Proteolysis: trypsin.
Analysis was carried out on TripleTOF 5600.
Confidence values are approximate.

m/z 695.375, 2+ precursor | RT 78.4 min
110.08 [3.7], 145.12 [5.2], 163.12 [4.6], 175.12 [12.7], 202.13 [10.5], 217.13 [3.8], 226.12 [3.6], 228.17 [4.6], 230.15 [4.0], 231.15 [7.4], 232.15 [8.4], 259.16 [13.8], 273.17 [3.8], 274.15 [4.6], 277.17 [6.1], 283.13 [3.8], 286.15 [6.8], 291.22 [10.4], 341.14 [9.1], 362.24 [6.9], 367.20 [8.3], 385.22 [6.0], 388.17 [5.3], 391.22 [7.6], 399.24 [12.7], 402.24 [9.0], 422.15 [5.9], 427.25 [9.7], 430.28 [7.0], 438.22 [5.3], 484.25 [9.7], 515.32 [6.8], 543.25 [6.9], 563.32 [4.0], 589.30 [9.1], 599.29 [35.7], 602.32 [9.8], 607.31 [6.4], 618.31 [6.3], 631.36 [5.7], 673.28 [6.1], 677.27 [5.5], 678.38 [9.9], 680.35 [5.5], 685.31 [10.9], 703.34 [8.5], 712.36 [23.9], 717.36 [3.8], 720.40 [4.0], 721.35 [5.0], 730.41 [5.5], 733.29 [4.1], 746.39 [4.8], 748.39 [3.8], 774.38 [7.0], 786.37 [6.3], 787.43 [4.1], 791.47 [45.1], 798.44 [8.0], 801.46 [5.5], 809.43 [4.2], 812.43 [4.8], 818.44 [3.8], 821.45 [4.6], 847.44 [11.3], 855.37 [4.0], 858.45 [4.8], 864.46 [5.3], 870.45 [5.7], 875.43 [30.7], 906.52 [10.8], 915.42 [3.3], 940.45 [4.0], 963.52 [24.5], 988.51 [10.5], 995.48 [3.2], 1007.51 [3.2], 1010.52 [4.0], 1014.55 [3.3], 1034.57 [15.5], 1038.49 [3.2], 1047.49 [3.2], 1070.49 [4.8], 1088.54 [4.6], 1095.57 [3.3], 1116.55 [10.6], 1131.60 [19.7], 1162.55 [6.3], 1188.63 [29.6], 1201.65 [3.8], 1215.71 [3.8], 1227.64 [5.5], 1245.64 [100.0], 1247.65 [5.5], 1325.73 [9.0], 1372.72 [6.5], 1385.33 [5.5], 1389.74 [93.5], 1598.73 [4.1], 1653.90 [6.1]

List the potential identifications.
(+144.10)-GGPAGDLYIQVR
Confidence: 99%

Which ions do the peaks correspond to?
y1 at 175.12, b1 at 202.13, GPA internal at 226.12, a2 at 231.15, b2 at 259.16, y3-NH3 at 385.22, y3 at 402.24, b5 at 484.25, y4 at 515.32, b6 at 599.29, y5 at 678.38, b7 at 712.36, y6 at 791.47, a8 at 847.44, b8 at 875.43, y7 at 906.52, y8 at 963.52, b9 at 988.51, y9 at 1034.57, b10 at 1116.55, y10 at 1131.60, y11 at 1188.63